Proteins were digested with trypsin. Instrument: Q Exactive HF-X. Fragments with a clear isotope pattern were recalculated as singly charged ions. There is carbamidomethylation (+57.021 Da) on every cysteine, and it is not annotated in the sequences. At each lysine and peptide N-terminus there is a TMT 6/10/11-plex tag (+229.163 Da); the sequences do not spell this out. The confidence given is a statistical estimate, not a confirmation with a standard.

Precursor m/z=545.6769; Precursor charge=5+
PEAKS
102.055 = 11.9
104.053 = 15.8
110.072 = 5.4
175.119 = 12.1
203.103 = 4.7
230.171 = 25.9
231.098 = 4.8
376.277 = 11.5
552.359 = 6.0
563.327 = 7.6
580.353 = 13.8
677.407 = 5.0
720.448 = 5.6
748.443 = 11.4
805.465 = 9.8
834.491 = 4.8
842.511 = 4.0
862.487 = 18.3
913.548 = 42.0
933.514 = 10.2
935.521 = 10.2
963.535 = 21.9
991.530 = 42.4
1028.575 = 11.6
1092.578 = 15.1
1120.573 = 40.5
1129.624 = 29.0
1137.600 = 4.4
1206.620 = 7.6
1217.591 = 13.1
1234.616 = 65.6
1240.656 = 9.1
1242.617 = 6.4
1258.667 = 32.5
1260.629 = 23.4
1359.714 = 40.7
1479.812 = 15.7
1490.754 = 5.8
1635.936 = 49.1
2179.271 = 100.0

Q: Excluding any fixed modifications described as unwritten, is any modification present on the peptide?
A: No.

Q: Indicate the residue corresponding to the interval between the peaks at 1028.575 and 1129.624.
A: The separation is 101.049, consistent with threonine (T) at residue mass 101.048.

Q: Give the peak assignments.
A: y(1) +R 175.119; y(4) +FYK 842.511; y(5) +A 913.548; y(6) +D 1028.575; y(7) +T 1129.624; y(8) +E 1258.667; y(9) +T 1359.714; y(10) +M 1490.754; b(3) +RGH 580.353; b(4) +P 677.407; b(5) +A 748.443; b(6) +G 805.465; b(7) +G 862.487; b(8) +E 991.530; b(9) +E 1120.573; b(10) +N 1234.616; y(8)-H2O 1240.656; b(3)-NH3 563.327; b(10)-NH3 1217.591; a(3) 552.359; a(5) 720.448; a(7) 834.491; a(8) 963.535; a(9) 1092.578; a(10) 1206.620; int TE-CO 203.103; int TE 231.098; imm E 102.055; imm M 104.053; imm H 110.072; tag ion 230.171

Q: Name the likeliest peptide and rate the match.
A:
  RGHPAGGEENMTETDAFYKR: 99%

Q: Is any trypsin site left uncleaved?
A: 2 missed, following R1 and K19.

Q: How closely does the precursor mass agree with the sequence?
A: m/z calculated: 545.6771. Resulting error: -0.4 ppm.

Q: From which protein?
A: Caspase-6 (CASP6, P55212), residues 9 to 28.

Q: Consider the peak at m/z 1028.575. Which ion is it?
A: You are looking at y(6) at m/z 1028.575, which corresponds to the last 6 residues (DAFYKR), charge 1+.